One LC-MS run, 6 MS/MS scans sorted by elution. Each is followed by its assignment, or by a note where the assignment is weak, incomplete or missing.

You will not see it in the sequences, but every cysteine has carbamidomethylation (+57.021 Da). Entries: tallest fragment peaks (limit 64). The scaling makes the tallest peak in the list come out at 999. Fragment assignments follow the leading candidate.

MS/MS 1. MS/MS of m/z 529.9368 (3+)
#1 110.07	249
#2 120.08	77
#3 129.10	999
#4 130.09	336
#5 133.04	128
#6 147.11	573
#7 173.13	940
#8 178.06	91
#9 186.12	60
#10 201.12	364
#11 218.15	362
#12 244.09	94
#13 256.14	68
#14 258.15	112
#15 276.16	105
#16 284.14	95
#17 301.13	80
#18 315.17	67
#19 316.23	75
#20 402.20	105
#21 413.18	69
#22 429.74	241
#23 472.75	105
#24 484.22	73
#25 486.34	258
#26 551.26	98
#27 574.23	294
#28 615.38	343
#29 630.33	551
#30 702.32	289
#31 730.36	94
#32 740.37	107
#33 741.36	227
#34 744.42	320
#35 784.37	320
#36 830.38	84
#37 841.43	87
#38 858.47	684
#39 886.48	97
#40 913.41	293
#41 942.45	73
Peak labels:
- 147.11: y1
- 218.15: y2
- 630.33: y5
- 886.48: y7
- 730.36: y12²⁺
- 186.12: b2
- 402.20: b4
- 702.32: b6
- 129.10: y1-H2O
- 130.09: y1-NH3
- 201.12: y2-NH3
- 741.36: y6-NH3
- 413.18: int. PWQ(+0.98)
- 484.22: int. PWQ(+0.98)A
- 110.07: H immonium
ID: KGTDYHKQPWQ(+0.98)AK
Posterior probability: 0.95
Modifications: deamidation on Q11; Matched intensity: 46%; Backbone bonds with an ion: 7 of 12

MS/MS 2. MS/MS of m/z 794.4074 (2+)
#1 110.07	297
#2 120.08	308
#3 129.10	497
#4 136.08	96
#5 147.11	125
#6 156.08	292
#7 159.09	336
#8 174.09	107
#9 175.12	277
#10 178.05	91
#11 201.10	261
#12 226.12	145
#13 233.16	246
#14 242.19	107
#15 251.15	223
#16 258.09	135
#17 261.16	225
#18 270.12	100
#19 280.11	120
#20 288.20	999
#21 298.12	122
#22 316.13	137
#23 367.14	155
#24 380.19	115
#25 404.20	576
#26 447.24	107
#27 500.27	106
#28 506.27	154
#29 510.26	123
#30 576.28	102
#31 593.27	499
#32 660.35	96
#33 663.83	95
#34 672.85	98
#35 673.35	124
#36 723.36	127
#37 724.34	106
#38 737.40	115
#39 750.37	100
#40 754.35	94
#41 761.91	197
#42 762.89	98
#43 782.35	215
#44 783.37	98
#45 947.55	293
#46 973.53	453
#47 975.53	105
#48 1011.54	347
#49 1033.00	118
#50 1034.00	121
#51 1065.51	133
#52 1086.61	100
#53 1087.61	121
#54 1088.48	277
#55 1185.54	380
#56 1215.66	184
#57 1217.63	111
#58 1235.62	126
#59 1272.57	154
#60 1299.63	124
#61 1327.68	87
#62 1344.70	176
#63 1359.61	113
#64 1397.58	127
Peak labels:
- 175.12: y1
- 288.20: y2
- 1011.54: y8
- 506.27: y8²⁺
- 663.83: y10²⁺
- 261.16: b2
- 447.24: b3
- 576.28: b4
- 1299.63: b10
- 947.55: y8-CH4SO
- 1235.62: b10-CH4SO
- 233.16: a2
- 761.91: precursor-CH4SO²⁺
- 724.34: int. PM(+15.99)KVHD
- 110.07: H immonium
- 120.08: F immonium
- 159.09: W immonium
ID: LFWEPM(+15.99)KVHDIR isolated at M+1
Posterior probability: 0.30

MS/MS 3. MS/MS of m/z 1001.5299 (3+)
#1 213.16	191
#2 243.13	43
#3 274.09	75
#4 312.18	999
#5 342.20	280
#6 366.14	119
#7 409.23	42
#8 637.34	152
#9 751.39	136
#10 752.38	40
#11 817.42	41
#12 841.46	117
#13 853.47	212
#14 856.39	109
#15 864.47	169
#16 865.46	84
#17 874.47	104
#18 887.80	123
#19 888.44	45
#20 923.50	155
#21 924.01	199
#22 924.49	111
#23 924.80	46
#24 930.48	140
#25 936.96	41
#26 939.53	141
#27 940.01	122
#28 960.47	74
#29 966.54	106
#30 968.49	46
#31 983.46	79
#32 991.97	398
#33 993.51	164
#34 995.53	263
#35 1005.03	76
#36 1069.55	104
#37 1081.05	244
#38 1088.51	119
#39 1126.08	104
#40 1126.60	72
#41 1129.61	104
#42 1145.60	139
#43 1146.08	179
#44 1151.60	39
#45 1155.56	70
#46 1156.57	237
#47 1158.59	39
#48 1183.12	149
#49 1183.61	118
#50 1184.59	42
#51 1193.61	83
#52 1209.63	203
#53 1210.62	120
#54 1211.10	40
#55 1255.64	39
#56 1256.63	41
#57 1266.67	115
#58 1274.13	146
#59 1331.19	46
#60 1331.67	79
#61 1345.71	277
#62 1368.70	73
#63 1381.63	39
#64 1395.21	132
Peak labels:
- 312.18: y2
- 637.34: y5
- 751.39: y6
- 864.47: y7
- 993.51: y8
- 1156.57: y9
- 1255.64: y10
- 1368.70: y11
- 960.47: y15²⁺
- 1081.05: y18²⁺
- 1145.60: y19²⁺
- 1209.63: y20²⁺
- 1274.13: y21²⁺
- 1395.21: y23²⁺
- 930.48: y23³⁺
- 213.16: b2
- 342.20: b3
- 841.46: b7
- 817.42: b14²⁺
- 923.50: b16²⁺
- 1005.03: b17²⁺
- 1069.55: b18²⁺
- 1183.12: b20²⁺
- 1345.71: b23²⁺
- 865.46: b15-NH3²⁺
- 995.53: precursor-NH3³⁺
- 243.13: int. LQ(+0.98)
ID: VLQ(+0.98)IEKEGAIHREELVYELNPLDHR isolated at M+1
Posterior probability: 0.90
Modifications: deamidation on Q3; Matched intensity: 57%; Backbone bonds with an ion: 15 of 24

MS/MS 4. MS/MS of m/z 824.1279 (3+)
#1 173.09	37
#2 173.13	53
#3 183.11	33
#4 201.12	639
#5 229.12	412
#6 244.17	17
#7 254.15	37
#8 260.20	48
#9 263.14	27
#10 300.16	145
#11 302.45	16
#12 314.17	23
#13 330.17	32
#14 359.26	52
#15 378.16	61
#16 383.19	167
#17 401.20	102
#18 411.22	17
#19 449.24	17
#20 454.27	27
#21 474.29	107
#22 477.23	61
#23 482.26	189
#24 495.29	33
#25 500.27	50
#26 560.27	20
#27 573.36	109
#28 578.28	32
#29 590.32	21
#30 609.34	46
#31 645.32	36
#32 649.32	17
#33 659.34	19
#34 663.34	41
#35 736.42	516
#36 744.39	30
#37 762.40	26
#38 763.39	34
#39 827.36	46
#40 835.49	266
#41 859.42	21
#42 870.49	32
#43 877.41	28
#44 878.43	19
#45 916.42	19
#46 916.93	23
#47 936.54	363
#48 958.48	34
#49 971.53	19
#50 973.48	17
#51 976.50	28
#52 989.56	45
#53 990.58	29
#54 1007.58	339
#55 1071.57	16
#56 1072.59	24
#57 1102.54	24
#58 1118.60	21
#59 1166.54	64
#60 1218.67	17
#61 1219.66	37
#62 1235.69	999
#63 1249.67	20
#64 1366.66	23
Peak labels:
- 1118.60: b22²⁺
- 314.17: y3-NH3
- 411.22: y4-NH3
- 609.34: b7-H2O
ID: ALLNGGTSVTEKLAQLIATCPPSK isolated at M+1
Posterior probability: 0.50
Competing matches: ALLN(+0.98)GGTSVTEKLAQLIATCPPSK (0.05)

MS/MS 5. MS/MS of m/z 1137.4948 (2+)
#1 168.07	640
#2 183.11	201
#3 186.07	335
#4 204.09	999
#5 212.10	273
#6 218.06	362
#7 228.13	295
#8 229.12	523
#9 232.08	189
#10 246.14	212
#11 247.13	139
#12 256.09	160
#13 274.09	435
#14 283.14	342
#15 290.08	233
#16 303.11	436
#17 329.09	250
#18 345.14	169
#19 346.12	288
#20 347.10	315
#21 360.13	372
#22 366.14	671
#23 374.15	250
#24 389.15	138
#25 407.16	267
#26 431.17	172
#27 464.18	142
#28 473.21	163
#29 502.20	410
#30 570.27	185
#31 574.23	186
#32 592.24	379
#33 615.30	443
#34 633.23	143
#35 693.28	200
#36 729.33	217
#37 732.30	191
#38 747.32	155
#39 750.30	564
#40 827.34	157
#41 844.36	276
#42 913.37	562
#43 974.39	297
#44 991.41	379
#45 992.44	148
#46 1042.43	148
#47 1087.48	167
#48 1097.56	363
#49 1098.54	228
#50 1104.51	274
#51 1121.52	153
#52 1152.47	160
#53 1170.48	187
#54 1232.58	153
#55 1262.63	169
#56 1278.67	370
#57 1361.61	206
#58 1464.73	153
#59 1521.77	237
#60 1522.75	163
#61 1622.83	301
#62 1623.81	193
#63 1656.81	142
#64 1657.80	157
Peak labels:
- 247.13: y2
- 407.16: y3
- 464.18: y4
- 592.24: y5
- 693.28: y6
- 750.30: y7
- 913.37: y8
- 1042.43: y9
- 1170.48: y10
- 303.11: b3
- 374.15: b4
- 502.20: b5
- 615.30: b6
- 729.33: b7
- 844.36: b8
- 1104.51: b10
- 1232.58: b11
- 1361.61: b12
- 229.12: y2-H2O
- 389.15: y3-H2O
- 732.30: y7-H2O
- 1152.47: y10-H2O
- 827.34: b8-NH3
- 974.39: b9-NH3
- 1087.48: b10-NH3
- 346.12: int. QGC
- 347.10: int. GCQ(+0.98)
- 360.13: int. CAQ
- 431.17: int. ACAQ
ID: AACAQLNDFLQEYGTQGCQ(+0.98)V
Posterior probability: 0.95
Modifications: deamidation on Q19; Matched intensity: 45%; Backbone bonds with an ion: 15 of 19

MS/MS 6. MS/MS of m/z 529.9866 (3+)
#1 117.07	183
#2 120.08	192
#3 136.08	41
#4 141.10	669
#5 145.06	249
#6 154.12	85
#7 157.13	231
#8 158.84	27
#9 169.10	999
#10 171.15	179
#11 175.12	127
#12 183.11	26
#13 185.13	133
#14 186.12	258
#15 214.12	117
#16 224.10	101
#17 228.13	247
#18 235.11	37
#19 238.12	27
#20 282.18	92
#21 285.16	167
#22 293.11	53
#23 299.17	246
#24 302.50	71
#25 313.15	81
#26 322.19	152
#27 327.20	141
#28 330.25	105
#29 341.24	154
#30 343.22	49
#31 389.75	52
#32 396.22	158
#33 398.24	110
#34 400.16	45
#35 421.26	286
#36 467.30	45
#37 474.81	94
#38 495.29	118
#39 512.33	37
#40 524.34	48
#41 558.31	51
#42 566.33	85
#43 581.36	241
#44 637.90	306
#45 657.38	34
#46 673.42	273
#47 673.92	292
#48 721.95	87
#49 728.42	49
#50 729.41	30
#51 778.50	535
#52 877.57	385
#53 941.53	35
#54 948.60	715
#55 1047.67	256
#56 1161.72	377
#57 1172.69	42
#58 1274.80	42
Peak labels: none
ID: unknown

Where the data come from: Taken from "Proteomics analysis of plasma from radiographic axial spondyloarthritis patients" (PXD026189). The sample originates from Homo sapiens. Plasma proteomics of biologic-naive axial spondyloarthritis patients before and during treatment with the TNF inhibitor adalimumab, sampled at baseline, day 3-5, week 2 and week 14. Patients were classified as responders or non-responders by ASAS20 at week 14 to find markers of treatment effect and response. Experimental condition: material: depleted plasma; treatment: adalimumab; clinical group: axial spondyloarthritis, non-responder. Digested with trypsin. What were the spectra measured on? Q Exactive HF.